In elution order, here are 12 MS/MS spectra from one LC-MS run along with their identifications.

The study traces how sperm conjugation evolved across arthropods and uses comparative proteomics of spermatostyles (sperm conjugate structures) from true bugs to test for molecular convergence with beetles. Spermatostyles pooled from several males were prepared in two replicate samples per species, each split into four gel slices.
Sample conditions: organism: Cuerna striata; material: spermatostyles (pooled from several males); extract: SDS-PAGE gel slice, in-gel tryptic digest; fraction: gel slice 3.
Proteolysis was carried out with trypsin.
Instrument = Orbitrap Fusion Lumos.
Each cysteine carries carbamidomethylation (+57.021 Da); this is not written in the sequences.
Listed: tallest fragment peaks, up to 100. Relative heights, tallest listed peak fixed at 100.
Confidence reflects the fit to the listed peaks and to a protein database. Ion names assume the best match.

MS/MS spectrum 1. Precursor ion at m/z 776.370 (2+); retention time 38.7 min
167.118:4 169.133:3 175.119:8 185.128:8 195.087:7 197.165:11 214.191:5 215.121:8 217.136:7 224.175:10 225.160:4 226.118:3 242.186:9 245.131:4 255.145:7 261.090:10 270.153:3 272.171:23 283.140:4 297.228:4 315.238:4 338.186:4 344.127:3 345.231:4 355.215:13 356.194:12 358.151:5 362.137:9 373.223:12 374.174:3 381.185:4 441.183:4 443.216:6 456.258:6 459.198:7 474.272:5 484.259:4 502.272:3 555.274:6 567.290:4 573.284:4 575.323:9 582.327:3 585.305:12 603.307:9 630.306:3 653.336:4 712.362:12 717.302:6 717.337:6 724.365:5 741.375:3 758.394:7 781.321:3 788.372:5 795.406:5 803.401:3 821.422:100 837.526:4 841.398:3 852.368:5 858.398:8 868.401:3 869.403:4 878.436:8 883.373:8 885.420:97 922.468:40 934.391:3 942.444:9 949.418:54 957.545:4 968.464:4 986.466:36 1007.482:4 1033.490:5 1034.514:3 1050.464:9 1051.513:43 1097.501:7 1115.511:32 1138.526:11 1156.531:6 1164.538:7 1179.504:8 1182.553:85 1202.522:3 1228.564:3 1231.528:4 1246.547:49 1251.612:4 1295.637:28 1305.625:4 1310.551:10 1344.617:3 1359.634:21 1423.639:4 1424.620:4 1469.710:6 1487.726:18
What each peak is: y1+ +R (175.119), y2+ +P (272.171), y6+ (781.321), y7+ +A (852.368), y8+ +P (949.418), y9+ +T (1050.464), y11+ +ME (1310.551), y12+ +L (1423.639), b2+ +KL (242.186), b3+ +M (373.223), b4+ +E (502.272), b5+ +T (603.307), b10+ (1179.504), y2-NH3+ (255.145), y4-CH4SO+ (456.258), y6-CH4SO+ (717.337), y7-CH4SO+ (788.372), y8-CH4SO+ (885.420), y9-CH4SO+ (986.466), y10-CH4SO+ (1115.511), y11-CH4SO+ (1246.547), b2-H2O+ (224.175), b2-NH3+ (225.160), b3-H2O+ (355.215), b3-NH3+ (356.194), b4-H2O+ (484.259), b5-H2O+ (585.305), b12-H2O+ (1359.634), a2+ (214.191), a3+ (345.231), a4+ (474.272), a5+ (575.323), int PAN (283.140), int MET-H2O (344.127), int MET (362.137), int LME (374.174)
Proposed peptides:
1) KLMETPANM(ox)M(ox)TPR (0.99)

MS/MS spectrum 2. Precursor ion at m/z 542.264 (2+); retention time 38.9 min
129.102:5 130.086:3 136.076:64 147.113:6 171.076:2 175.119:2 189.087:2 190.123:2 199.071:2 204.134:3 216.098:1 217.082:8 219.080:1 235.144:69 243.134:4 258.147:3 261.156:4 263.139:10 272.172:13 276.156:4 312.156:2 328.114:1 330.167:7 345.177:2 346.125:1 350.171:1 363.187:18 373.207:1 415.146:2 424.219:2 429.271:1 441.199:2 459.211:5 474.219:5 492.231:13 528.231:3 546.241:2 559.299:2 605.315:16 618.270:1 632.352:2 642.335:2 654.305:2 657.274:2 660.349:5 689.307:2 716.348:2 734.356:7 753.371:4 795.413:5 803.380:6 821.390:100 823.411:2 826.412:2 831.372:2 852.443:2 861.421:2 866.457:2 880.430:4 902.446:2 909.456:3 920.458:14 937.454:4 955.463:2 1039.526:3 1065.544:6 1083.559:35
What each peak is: y1+ +K (147.113), y2+ +E (276.156), y3+ +S (363.187), y4+ +E (492.231), y5+ +I (605.315), y6+ +E (734.356), y7+ +S (821.390), y8+ +V (920.458), b2+ +YV (263.139), b3+ +S (350.171), y1-H2O+ (129.102), y1-NH3+ (130.086), y2-H2O+ (258.147), y3-H2O+ (345.177), y4-H2O+ (474.219), y6-H2O+ (716.348), y7-H2O+ (803.380), y8-H2O+ (902.446), a2+ (235.144), int SE-CO (189.087), int SE-H2O (199.071), int SE (217.082), int EI (243.134), int SEI-H2O (312.156), int ESE-H2O (328.114), int SEI (330.167), int ESE (346.125), int SEIE (459.211), immonium Y (136.076)
Proposed peptides:
1) YVSEIESEK (0.99)

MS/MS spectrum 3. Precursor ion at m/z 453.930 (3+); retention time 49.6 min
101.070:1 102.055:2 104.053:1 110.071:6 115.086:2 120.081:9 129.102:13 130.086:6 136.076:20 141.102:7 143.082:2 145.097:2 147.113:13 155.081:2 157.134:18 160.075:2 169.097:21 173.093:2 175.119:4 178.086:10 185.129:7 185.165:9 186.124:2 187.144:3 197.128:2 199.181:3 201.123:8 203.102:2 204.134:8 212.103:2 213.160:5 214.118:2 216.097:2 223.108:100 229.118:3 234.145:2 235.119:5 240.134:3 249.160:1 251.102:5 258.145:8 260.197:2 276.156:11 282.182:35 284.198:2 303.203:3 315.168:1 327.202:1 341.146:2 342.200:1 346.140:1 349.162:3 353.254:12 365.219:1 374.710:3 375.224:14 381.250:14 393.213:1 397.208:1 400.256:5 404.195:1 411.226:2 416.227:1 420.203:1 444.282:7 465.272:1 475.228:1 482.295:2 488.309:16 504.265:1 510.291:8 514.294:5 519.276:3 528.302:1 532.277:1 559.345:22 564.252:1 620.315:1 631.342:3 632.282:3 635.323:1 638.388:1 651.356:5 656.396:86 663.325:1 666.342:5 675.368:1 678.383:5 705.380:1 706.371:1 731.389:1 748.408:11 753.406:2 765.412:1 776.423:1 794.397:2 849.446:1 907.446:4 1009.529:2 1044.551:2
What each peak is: y1+ +K (147.113), y2+ +G (204.134), y3+ +V (303.203), y4+ +P (400.256), y5+ +N (514.294), y6+ +H (651.356), y7+ +P (748.408), y7++ (374.710), b2+ +AI (185.129), y1-H2O+ (129.102), y1-NH3+ (130.086), y2-H2O+ (186.124), y7-NH3+ (731.389), y8-H2O++ (416.227), y10-H2O+ (1044.551), a2+ (157.134), immonium H (110.071)
Proposed peptides:
1) AIIVNTPHNPVGK (0.90)
Probable second peptide in the scan: SYPALVEK, charge 2, m/z 453.75; its peaks: b2+ (251.102), y2+ (276.156), y3+ (375.224), y4+ (488.309), b5+ (532.277), y5+ (559.345), b6+ (631.342), y6+ (656.396)

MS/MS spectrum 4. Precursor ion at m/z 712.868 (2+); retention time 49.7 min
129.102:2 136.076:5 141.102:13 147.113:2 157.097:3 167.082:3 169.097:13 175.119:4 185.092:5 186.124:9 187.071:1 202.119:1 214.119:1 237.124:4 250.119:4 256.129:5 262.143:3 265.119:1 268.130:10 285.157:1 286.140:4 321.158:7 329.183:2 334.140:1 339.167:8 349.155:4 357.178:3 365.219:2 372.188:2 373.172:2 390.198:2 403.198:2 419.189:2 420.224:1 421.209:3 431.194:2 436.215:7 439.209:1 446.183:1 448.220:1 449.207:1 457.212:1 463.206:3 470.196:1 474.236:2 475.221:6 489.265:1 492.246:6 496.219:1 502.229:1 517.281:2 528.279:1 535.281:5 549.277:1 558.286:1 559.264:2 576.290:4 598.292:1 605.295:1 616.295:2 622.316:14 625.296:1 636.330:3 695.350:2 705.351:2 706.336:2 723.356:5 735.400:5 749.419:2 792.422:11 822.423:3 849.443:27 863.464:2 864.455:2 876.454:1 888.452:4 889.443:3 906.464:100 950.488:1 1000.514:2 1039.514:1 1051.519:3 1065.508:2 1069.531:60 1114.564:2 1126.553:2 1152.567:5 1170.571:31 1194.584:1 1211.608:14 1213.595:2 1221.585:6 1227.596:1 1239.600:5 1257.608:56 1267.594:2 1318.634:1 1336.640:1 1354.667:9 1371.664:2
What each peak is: y1+ +K (147.113), y2+ +D (262.143), y3+ +Q (390.198), y4+ +V (489.265), y5+ +F (636.330), y6+ +L (749.419), y7+ +N (863.464), y8+ +H (1000.514), y10+ +GG (1114.564), y11+ +P (1211.608), b2+ +NV (214.119), y1-H2O+ (129.102), y3-H2O+ (372.188), y3-NH3+ (373.172), y8-NH3++ (492.246), y10-NH3++ (549.277), y11-NH3+ (1194.584), a2+ (186.124)
Proposed peptides:
1) NVPGGHNLFVQDK (0.90)
Probable second peptide in the scan: APSTYGGGLSVSSSR, charge 2, m/z 713.35; its peaks: b2+ (169.097), y1+ (175.119), b3+ (256.129), b4+ (357.178), y4+ (436.215), y5+ (535.281), y6+ (622.316), y7+ (735.400), y8+ (792.422), y9+ (849.443), y10+ (906.464), y11+ (1069.531), y12+ (1170.571), y13+ (1257.608), y14+ (1354.667)

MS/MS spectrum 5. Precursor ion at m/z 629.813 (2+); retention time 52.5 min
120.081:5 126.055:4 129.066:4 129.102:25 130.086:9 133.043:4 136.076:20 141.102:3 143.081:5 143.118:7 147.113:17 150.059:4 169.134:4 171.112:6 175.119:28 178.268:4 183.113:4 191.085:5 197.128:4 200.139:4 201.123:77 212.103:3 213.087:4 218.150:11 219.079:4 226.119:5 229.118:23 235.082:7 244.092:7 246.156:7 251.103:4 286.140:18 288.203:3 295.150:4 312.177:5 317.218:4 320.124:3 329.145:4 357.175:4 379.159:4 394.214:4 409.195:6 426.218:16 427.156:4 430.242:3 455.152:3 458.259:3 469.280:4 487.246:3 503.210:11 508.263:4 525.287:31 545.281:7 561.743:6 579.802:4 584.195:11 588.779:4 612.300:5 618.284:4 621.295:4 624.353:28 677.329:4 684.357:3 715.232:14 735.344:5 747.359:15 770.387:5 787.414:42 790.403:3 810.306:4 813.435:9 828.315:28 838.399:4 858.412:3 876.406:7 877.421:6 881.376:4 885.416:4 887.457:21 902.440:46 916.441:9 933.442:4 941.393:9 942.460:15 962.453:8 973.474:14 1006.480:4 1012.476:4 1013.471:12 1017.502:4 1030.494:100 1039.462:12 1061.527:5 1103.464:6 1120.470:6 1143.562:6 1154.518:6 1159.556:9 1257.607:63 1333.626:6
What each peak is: y1+ +R (175.119), y2+ +H (312.177), y3+ +N (426.218), y4+ +V (525.287), y5+ +V (624.353), y6+ +Y (787.414), y6++ (394.214), y7+ +D (902.440), y8+ +A (973.474), y8++ (487.246), y9+ +G (1030.494), b2+ +DI (229.118), b3+ +G (286.140), b4+ +A (357.175), y2-NH3+ (295.150), y3-NH3+ (409.195), y4-NH3+ (508.263), y6-NH3+ (770.387), y7-NH3+ (885.416), y9-H2O+ (1012.476), y9-NH3+ (1013.471), a2+ (201.123), precursor-NH3++ (621.295), int GA (129.066), int IG-CO (143.118), int IG (171.112), int GAD (244.092), immonium Y (136.076)
Proposed peptides:
1) DIGADYVVNHR (0.99)

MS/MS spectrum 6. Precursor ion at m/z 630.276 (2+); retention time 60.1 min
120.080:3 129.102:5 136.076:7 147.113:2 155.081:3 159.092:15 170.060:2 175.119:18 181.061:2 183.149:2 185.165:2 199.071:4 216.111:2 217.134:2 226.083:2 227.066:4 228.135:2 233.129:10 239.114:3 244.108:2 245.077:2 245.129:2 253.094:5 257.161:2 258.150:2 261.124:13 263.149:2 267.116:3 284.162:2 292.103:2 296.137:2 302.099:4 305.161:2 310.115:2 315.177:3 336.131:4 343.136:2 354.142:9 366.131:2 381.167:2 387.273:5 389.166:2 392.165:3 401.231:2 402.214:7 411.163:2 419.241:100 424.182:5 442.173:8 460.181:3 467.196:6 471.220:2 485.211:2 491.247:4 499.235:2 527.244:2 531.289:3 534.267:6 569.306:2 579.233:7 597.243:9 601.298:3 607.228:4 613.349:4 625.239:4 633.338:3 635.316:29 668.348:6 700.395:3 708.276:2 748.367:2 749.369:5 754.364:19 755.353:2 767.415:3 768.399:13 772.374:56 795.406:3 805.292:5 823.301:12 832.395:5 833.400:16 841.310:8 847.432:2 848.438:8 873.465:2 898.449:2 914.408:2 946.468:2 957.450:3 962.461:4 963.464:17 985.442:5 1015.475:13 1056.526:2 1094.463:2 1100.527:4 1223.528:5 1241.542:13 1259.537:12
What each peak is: y1+ +R (175.119), y3+ +PF (419.241), y4+ +D (534.267), y5+ +T (635.316), y6+ +H (772.374), y8+ +GW (1015.475), b2+ +ED (245.077), b3+ +G (302.099), b5+ +WH (625.239), b7+ +TD (841.310), y2-NH3+ (305.161), y3-H2O+ (401.231), y3-NH3+ (402.214), y6-H2O+ (754.364), y6-NH3+ (755.353), y7-NH3++ (471.220), y8-H2O++ (499.235), b2-H2O+ (227.066), b5-H2O+ (607.228), b6-H2O+ (708.276), b7-H2O+ (823.301), a5+ (597.243), precursor+ (1259.537), int GW-CO (216.111), int PF-CO (217.134), int HT (239.114), int GW (244.108), int PF (245.129), int HTD-H2O (336.131), int HTD (354.142), int GWH (381.167), immonium F (120.080), immonium W (159.092)
Proposed peptides:
1) EDGWHTDPFR (0.99)

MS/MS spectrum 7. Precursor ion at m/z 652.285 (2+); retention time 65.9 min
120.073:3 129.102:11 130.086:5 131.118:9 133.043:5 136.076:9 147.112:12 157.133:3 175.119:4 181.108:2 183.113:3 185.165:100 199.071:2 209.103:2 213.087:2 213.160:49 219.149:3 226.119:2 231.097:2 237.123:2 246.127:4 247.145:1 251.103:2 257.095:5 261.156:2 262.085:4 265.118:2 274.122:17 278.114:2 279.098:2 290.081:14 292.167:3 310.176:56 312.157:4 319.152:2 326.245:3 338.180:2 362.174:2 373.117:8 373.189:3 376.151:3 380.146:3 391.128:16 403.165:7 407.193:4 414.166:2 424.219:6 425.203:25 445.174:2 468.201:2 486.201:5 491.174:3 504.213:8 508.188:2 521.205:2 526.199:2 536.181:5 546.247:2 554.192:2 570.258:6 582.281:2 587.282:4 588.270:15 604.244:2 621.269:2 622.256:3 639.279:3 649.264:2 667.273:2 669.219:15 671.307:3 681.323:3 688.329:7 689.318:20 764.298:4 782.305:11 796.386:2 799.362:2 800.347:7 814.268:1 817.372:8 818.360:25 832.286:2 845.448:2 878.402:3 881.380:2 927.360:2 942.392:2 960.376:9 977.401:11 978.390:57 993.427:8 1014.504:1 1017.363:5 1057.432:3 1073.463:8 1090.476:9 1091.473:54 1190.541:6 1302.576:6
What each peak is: y1+ +R (175.119), y5+ (681.323), y7+ +NM(ox) (942.392), y8+ +D (1057.432), b2+ +VF (247.145), b3+ +D (362.174), y7-CH4SO+ (878.402), y8-CH4SO+ (993.427), a2+ (219.149)
Proposed peptides:
1) VFDNM(ox)TEEFR (0.90)

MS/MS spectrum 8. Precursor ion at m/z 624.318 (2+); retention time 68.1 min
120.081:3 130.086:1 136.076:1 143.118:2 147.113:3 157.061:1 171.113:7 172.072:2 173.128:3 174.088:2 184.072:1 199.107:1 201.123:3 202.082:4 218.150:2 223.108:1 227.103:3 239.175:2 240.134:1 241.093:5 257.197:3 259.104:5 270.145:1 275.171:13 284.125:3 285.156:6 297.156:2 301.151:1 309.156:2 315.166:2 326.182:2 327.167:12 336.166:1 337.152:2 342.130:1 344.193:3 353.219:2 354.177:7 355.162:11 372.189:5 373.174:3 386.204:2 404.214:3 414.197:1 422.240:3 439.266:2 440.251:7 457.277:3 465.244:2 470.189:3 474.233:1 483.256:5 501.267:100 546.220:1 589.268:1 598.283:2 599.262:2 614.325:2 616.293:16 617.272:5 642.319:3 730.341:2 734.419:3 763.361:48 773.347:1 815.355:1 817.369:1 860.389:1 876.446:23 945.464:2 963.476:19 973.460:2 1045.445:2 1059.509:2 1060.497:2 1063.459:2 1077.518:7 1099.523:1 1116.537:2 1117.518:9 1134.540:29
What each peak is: y1+ +K (147.113), y2+ +A (218.150), y3+ +G (275.171), y4+ +E (404.214), y5+ +P (501.267), y6+ +D (616.293), y7+ +F (763.361), y8+ +L (876.446), y9+ +S (963.476), y10+ +N (1077.518), y11+ +G (1134.540), b2+ +IG (171.113), b3+ +N (285.156), b4+ +S (372.189), b9+ (973.460), y1-NH3+ (130.086), y2-NH3+ (201.123), y4-H2O+ (386.204), y5-H2O+ (483.256), y6-H2O+ (598.283), y6-NH3+ (599.262), y9-H2O+ (945.464), y10-H2O+ (1059.509), y10-NH3+ (1060.497), y11-H2O+ (1116.537), y11-NH3+ (1117.518), b4-H2O+ (354.177), b4-NH3+ (355.162), b6-H2O+ (614.325), b7-NH3+ (730.341), a2+ (143.118), a4+ (344.193), int GN (172.072), int NS-CO (174.088), int NS-H2O (184.072), int PE-CO (199.107), int NS (202.082), int PE (227.103), int GNS-H2O (241.093), int GNS (259.104), int PEG (284.125), int NSL-H2O (297.156), int NSL (315.166), int DPE (342.130), immonium F (120.081)
Proposed peptides:
1) IGNSLFDPEGAK (0.99)

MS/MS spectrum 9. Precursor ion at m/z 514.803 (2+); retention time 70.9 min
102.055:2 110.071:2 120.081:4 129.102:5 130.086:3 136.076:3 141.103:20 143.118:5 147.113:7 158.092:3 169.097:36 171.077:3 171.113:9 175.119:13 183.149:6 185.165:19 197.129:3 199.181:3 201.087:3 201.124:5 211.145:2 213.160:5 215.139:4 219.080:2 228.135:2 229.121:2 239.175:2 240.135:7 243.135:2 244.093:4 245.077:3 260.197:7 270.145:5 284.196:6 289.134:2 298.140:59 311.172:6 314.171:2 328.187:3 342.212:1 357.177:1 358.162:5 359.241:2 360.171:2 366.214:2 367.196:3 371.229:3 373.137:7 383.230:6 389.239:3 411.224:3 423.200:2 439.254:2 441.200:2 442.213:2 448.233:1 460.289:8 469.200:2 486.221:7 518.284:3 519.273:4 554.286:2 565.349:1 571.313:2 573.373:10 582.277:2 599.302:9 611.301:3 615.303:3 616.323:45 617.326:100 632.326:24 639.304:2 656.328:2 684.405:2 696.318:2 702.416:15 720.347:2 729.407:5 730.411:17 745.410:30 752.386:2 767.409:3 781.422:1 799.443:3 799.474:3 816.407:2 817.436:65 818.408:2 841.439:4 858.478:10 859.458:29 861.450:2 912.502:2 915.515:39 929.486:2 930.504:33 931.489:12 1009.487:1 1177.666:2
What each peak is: y1+ +K (147.113), y2+ +I (260.197), y3+ +E (389.239), y4+ +E (518.284), y5+ +N (632.326), y6+ +L (745.410), y8+ +GL (915.515), b2+ +LG (171.113), b3+ +L (284.196), y1-H2O+ (129.102), y1-NH3+ (130.086), y3-H2O+ (371.229), y5-NH3+ (615.303), b7-NH3+ (752.386), a2+ (143.118), immonium E (102.055)
Proposed peptides:
1) LGLLNEEIK (0.99)
Probable second peptide in the scan: VLDELTLAR, charge 2, m/z 515.30; its peaks: y1+ (175.119), b2+ (213.160), b3+ (328.187), y3+ (359.241), y4+ (460.289), y5+ (573.373), y6+ (702.416), y7+ (817.436)

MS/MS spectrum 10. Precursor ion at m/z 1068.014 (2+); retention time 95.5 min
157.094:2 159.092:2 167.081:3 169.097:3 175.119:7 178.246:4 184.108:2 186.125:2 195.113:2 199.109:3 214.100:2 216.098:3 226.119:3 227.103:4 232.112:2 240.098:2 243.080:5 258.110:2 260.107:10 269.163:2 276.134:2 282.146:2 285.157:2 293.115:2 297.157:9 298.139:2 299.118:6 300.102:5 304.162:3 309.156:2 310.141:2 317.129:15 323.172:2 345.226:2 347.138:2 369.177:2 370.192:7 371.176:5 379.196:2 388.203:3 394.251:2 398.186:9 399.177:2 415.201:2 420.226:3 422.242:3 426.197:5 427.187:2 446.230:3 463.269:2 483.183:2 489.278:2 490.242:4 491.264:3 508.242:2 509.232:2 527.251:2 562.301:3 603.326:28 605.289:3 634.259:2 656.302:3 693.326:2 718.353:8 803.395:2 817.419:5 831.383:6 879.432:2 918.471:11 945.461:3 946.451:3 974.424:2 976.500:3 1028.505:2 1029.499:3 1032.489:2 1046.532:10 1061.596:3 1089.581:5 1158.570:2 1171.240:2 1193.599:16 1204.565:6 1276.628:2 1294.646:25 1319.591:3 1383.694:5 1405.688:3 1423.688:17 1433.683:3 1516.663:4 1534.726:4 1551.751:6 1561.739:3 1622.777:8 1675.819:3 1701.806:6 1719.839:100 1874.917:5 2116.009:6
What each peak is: y1+ +R (175.119), y2+ +E (304.162), y3+ +W (490.242), y4+ +L (603.326), y5+ +D (718.353), y6+ +V (817.419), y7+ +T (918.471), y8+ +Q (1046.532), y9+ +F (1193.599), y10+ +T (1294.646), y11+ +E (1423.688), y12+ +Q (1551.751), y13+ +A (1622.777), y14+ +P (1719.839), b2+ +QM (260.107), b3+ +G (317.129), y8-NH3+ (1029.499), y10-H2O+ (1276.628), y11-H2O+ (1405.688), y12-NH3+ (1534.726), b2-NH3+ (243.080), b3-H2O+ (299.118), b3-NH3+ (300.102), b4-H2O+ (398.186), a2+ (232.112), int PA (169.097), int QE-H2O (240.098), int QE (258.110), int FQ (276.134), int PAQ (297.157), int DLW (415.201), int PAQE (426.197), immonium W (159.092)
Proposed peptides:
1) QMGVPAQETFQTVDLWER (0.99)

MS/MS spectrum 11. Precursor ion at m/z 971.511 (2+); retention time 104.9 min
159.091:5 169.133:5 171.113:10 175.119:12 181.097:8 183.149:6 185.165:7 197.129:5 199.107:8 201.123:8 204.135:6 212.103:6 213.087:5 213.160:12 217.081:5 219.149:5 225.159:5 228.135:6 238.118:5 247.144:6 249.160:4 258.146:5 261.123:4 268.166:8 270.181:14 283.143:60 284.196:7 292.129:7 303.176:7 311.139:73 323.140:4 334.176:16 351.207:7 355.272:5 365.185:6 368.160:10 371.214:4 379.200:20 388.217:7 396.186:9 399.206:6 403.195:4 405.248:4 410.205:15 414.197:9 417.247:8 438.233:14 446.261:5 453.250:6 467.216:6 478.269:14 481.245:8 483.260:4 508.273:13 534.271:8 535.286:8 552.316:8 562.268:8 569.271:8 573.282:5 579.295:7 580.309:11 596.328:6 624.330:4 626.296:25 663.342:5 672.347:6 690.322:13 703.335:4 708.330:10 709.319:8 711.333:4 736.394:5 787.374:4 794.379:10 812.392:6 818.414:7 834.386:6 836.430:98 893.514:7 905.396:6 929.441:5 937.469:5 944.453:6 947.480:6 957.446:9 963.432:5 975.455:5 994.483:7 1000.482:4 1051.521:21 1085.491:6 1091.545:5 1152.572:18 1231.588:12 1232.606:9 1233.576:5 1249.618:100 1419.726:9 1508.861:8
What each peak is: y3+ +YQK (438.233), y4+ +M (569.271), y5+ +G (626.296), y7+ +PL (836.430), y8+ +T (937.469), y9+ +G (994.483), y10+ +G (1051.521), y11+ +T (1152.572), y12+ +P (1249.618), y14+ +GL (1419.726), b2+ +YF (311.139), b3+ +V (410.205), b5+ +LG (580.309), y2-NH3+ (258.146), y12-NH3+ (1232.606), a2+ (283.143), a5+ (552.316), int LG (171.113), int PT-H2O (181.097), int VL-CO (185.165), int PT (199.107), int VL (213.160), int FV-CO (219.149), int FV (247.144), int GLP (268.166), int VLG (270.181), int LGL (284.196), int YQ (292.129), int PLGM (399.206), int PTGGT (414.197), int FVLG (417.247), int PLGMY (562.268), int PLGMYQ (690.322)
Proposed peptides:
1) YFVLGLPTGGTPLGMYQK (0.99)

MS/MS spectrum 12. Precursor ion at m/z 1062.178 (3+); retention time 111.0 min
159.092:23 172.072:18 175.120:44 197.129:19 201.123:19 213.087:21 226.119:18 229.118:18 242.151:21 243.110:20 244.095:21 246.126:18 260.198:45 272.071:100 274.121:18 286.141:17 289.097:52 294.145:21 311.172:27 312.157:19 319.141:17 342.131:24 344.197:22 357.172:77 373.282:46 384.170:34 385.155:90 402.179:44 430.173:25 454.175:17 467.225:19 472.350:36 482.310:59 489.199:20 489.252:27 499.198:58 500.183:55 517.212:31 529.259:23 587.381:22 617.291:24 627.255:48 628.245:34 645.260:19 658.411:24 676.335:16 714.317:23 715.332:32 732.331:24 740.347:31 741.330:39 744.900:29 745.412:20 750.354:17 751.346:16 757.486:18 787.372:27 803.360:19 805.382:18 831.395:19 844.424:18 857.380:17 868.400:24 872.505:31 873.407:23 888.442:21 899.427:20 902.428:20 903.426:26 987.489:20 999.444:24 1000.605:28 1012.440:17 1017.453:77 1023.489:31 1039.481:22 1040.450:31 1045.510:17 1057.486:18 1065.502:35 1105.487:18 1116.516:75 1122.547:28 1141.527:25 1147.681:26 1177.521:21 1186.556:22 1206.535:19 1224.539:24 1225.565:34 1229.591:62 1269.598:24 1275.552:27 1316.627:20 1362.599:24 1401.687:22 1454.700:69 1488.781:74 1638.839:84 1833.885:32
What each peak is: y2+ +LK (260.198), y3+ +L (373.282), y4+ +V (472.350), y5+ +D (587.381), y6+ +A (658.411), y7+ +V (757.486), y8+ +D (872.505), y9+ +K (1000.605), y10+ +F (1147.681), y13+ +PDE (1488.781), y13++ (744.900), b2+ +QC (289.097), b3+ +I (402.179), b4+ +D (517.212), b5+ +Q (645.260), b9+ (1057.486), b2-NH3+ (272.071), b3-H2O+ (384.170), b3-NH3+ (385.155), b4-H2O+ (499.198), b4-NH3+ (500.183), b5-H2O+ (627.255), b5-NH3+ (628.245), b6-H2O+ (740.347), b6-NH3+ (741.330), b7-H2O+ (868.400), b9-H2O+ (1039.481), b9-NH3+ (1040.450), int DVA (286.141), int NGF (319.141), int PDE (342.131), int PDEF (489.199), int PDEFK (617.291)
Proposed peptides:
1) QCIDQIQNGFFSSGNPDEFKDVADVLLK (0.99)